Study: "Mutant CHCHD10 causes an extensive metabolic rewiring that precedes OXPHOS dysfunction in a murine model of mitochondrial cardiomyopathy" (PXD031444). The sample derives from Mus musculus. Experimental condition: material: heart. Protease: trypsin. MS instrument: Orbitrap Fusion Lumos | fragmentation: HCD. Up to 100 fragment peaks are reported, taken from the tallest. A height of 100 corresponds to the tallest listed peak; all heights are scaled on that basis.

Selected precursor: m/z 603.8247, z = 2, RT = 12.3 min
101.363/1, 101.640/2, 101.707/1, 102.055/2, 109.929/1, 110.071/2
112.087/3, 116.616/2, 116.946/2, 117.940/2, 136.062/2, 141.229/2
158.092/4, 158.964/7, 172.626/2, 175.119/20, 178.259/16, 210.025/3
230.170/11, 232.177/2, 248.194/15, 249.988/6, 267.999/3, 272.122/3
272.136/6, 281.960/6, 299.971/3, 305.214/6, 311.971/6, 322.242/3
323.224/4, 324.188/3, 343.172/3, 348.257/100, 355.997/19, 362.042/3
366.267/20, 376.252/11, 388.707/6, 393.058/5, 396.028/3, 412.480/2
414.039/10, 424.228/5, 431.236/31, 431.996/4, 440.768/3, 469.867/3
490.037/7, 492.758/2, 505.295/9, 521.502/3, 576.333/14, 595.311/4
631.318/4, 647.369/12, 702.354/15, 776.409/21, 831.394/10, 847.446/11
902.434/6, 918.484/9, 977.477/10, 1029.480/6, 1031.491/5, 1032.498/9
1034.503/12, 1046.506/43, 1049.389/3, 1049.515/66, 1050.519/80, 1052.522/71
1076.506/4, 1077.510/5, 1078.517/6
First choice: (tmtpro)-AEAAEAANR
P(correct): 99%
Modified residues: a TMTpro tag on the N-terminus
Molecular formula: C43[13C]7H84N14[15N]2O18
Intensity explained: 36%
Neutral mass: 1205.635 Da
Marked peaks: a1 at 348.257, y4 at 431.236, b5 at 776.409, y1 at 175.119, y7 at 702.354, b3 at 576.333, b4 at 647.369, b6 at 847.446, b1 at 376.252, y8 at 831.394, b2 at 505.295, b7 at 918.484, y2-NH3 at 272.136, tag ion at 305.214, precursor-NH3²⁺ at 595.311, y6 at 631.318, y1-NH3 at 158.092, EAA internal at 272.122, y3-NH3 at 343.172, imm(R-NH3) at 112.087, imm(E) at 102.055